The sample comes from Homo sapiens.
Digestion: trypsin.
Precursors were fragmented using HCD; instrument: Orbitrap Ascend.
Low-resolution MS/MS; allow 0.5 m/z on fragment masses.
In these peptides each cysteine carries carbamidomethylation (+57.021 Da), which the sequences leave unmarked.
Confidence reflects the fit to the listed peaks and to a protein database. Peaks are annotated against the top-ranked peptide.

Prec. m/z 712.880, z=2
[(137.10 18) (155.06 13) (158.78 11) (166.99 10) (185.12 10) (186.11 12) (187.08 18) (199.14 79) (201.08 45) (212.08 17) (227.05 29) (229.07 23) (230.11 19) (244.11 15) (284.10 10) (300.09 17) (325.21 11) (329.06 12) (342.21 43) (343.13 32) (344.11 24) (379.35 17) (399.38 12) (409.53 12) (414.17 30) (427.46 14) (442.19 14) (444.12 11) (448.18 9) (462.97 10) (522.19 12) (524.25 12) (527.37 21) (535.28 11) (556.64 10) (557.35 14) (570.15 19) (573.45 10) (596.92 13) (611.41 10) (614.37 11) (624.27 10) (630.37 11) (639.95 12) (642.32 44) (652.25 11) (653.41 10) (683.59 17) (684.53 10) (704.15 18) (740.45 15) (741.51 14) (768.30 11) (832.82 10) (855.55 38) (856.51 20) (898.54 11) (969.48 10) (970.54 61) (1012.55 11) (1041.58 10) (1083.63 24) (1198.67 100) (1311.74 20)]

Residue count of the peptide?
Peptide length = 13 residues.

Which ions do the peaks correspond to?
y1 +K(+8.01) = 155.06, y2 +G = 212.08, y4 +AM = 414.17, y5 +L = 527.37, y6 +D = 642.32, y8 +NV = 855.55, y9 +D = 970.54, y10 +I = 1083.63, y11 +D = 1198.67, y12 +L = 1311.74, b2 +IL = 227.05, b3 +D = 342.21, b5 +ID = 570.15, b8 +NVD = 898.54, y1-H2O = 137.10, y6-H2O = 624.27, a2 = 199.14, precursor-H2O^2 = 704.15, y8 isotope = 856.51

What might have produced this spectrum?
* ILDIDNVDLAMGK(+8.01) 0.99